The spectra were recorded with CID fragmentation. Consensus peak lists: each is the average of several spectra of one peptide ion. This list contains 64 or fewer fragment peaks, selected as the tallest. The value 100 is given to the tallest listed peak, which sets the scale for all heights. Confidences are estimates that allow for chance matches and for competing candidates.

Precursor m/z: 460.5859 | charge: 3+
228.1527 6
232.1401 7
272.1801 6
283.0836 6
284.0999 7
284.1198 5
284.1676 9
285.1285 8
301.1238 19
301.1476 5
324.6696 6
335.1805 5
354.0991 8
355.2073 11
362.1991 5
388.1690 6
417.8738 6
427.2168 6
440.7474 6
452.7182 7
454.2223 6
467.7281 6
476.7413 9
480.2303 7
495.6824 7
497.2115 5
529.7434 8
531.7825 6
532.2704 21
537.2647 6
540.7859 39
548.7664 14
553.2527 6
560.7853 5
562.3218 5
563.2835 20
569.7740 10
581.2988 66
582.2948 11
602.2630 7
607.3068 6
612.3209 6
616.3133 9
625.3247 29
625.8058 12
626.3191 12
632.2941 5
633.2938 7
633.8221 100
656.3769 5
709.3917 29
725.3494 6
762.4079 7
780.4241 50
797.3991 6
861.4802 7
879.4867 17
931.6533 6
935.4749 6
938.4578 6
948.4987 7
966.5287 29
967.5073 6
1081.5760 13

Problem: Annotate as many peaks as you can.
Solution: y2 (284.1676), y3 (355.2073), y5 (581.2988), y6 (709.3917), y7 (780.4241), y8 (879.4867), y9 (966.5287), y10^2 (540.7859), y11^2 (633.8221), y5-H2O (563.2835), y7-H2O (762.4079), y8-H2O (861.4802), y9-H2O (948.4987), y10-H2O^2 (531.7825), y10-NH3^2 (532.2704), y11-NH3^2 (625.3247), b5-H2O (582.2948), internal WN (301.1238), internal NSV (301.1476)

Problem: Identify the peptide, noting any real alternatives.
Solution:
#1 IWNSVAKPEAHK | 0.99

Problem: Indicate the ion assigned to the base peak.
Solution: m/z 633.8221 is due to y11^2, that is, the last 11 residues (WNSVAKPEAHK), charge 2+.

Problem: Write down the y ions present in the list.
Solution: y2, y3, y5, y6, y7, y8, y9, y10 and y11.

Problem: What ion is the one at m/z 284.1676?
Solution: mz=284.1676; ion=y2; description=the last 2 residues (HK), charge 1+